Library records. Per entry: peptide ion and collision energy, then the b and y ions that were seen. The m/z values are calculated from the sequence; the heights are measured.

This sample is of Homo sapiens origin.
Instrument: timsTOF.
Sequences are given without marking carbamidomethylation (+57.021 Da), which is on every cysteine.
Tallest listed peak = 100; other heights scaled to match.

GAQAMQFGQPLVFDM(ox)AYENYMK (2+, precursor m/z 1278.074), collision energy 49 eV
328.162/54[b4] 441.217/42[y3] 459.202/100[b5] 587.261/45[b6] 684.302/40[y5]
734.329/45[b7] 847.365/46[y6] 919.409/83[b9] 1065.438/38[y8] 1180.465/52[y9]
1228.614/45[b12] 1327.533/38[y10] 1490.710/35[b14] 1637.745/30[b15]

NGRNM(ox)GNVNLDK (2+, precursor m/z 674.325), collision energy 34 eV
262.140/84[y2] 375.224/56[y3] 442.216/59[b4] 489.267/69[y4] 588.335/100[y5]
759.400/39[y7] 760.315/46[b7] 859.384/48[b8] 973.427/55[b9] 1020.478/49[y9]
1086.511/64[b10] 1201.538/36[b11]

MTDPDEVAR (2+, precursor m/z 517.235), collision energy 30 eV
233.095/6[b2] 246.156/19[y2] 345.224/14[y3] 348.122/15[b3] 445.175/14[b4]
474.267/22[y4] 560.202/8[b5] 589.294/40[y5] 686.347/100[y6] 689.245/22[b6]
801.374/33[y7] 902.421/22[y8]

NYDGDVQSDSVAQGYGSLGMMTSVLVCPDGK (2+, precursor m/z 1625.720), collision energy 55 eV
576.245/25[y5] 675.313/100[y6] 788.397/62[y7] 879.348/44[b8] 974.498/84[y9]
994.375/68[b9] 1075.545/96[y10]

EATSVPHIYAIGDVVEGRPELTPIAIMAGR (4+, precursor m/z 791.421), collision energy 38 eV
302.135/46[b3] 303.178/33[y3] 414.742/79[y8++] 434.218/34[y4] 465.266/34[y9++]
488.235/24[b5] 499.751/24[b9++] 535.269/35[b10++] 547.302/50[y5] 591.811/30[b11++]
618.339/100[y6] 677.836/27[b13++] 712.906/47[y13++] 722.347/12[b7] 731.423/34[y7]
741.417/21[y14++] 776.904/36[b15++] 805.938/37[y15++] 828.476/45[y8] 835.431/26[b8]
855.472/46[y16++] 905.006/24[y17++] 962.520/37[y18++] 991.030/37[y19++] 1042.608/13[y10]
1047.572/27[y20++] 1069.531/27[b10] 1083.091/30[y21++] 1117.576/23[b21++] 1164.623/35[y22++]
1168.100/40[b22++] 1182.615/19[b11] 1221.165/39[y23++] 1239.637/26[b12] 1273.168/22[b24++]
1308.687/44[b25++] 1354.664/16[b13] 1430.749/14[b27++] 1453.732/24[b14]

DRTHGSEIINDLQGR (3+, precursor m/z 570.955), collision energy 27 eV
232.140/57[y2] 327.651/51[b6++] 351.680/61[y6++] 360.199/34[y3] 392.173/59[b7++]
408.222/100[y7++] 448.715/82[b8++] 473.283/14[y4] 505.257/88[b9++] 510.242/26[b4]
562.278/59[b10++] 588.310/22[y5] 619.792/40[b11++] 669.842/41[y12++] 702.353/45[y6]
783.338/50[b7] 798.416/26[y14++] 815.437/32[y7] 896.422/57[b8] 928.521/12[y8]
1009.506/27[b9]

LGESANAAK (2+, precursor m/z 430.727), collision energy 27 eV
403.230/67[y4] 474.267/25[y5] 561.299/77[y6] 643.305/40[b7] 690.342/76[y7]
747.363/100[y8]

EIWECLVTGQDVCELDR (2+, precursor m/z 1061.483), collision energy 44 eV
290.146/60[y2] 532.273/63[y4] 558.256/66[b4] 692.303/100[y5] 718.286/42[b5]
791.372/52[y6] 831.371/77[b6] 906.399/65[y7] 930.439/51[b7] 1031.487/68[b8]
1091.479/68[y9] 1192.526/91[y10] 1216.567/33[b10] 1291.595/82[y11] 1404.679/50[y12]
1564.709/63[y13] 1590.693/52[b13]

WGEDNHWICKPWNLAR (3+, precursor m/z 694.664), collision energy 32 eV
244.108/68[b2] 246.156/100[y2] 359.240/52[y3] 378.711/94[y6++] 442.759/82[y7++]
473.283/61[y4] 488.178/52[b4] 519.725/79[b8++] 522.774/82[y8++] 579.316/34[y9++]
659.362/41[y5] 663.788/62[b10++] 672.356/75[y10++] 712.314/32[b11++] 739.279/41[b6]
740.885/50[y11++] 756.415/82[y6] 797.907/47[y12++] 855.420/44[y13++] 884.510/22[y7]
919.941/86[y14++] 948.452/63[y15++] 954.436/24[b15++] 1038.443/36[b8] 1044.541/24[y8]
1198.474/46[b9]

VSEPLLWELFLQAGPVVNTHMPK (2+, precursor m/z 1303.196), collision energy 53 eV
375.206/62[y3] 639.371/71[b6] 727.356/80[y6] 825.451/100[b7] 954.493/54[b8]
1022.545/42[y9] 1150.604/52[y11] 1214.646/76[b10] 1278.662/45[y12] 1391.746/51[y13]
1526.825/29[b13]

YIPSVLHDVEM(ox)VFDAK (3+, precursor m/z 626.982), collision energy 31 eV
333.177/55[y3] 577.298/61[b10++] 579.314/53[y5] 726.349/55[y6] 753.369/100[y13++]
801.895/100[y14++] 855.392/64[y7] 858.437/26[y15++] 1069.487/87[y9]